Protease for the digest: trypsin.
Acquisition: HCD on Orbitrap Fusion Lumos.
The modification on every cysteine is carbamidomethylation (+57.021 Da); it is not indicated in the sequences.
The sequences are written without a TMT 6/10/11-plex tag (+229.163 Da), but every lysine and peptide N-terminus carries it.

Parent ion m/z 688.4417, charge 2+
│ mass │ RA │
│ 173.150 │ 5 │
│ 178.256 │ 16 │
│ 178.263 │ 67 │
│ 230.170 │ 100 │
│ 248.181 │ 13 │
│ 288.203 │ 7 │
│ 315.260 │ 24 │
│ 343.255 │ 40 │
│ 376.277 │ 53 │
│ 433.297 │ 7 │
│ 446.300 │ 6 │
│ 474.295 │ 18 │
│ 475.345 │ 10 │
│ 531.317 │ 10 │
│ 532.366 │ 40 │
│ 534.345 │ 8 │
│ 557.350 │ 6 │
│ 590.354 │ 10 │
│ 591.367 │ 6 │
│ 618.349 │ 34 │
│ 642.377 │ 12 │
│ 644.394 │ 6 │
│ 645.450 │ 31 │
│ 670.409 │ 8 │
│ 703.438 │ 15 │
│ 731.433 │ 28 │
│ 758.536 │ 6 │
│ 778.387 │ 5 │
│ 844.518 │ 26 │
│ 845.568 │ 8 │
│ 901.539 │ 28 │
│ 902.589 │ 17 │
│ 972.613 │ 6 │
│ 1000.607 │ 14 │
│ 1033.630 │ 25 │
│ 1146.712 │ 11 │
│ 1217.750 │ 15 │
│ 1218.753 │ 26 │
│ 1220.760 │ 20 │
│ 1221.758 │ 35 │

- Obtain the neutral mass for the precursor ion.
  1374.869 Da, i.e. (m/z − 1.00728) × 2.

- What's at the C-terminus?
  Lysine, symbol K.

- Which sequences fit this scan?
  LMGSILGVK
Est. probability: 99%

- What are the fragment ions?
  230.170 (cleaved tag); 376.277 (y1); 532.366 (y3); 343.255 (b1); 618.349 (b4); 645.450 (y4); 731.433 (b5); 901.539 (b7); 844.518 (b6); 1033.630 (y8); 315.260 (a1); 474.295 (b2); 902.589 (y7); 703.438 (a5); 1000.607 (b8); 475.345 (y2); 531.317 (b3); 590.354 (a4); 845.568 (y6); 758.536 (y5); 972.613 (a8); 446.300 (a2)

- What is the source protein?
  Thyroid hormone receptor interactor 11 (Trip11, A0A8C2LRS5), residues 1803 to 1811 (other genes whose proteins hold it: 1).

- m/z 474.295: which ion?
  Ion b2 is the peak at m/z 474.295: the first 2 residues (LM), charge 1+.

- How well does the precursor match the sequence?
  Calculated m/z 688.4410 implies an error of +1.0 ppm.

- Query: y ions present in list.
  y1, y2, y3, y4, y5, y6, y7 and y8.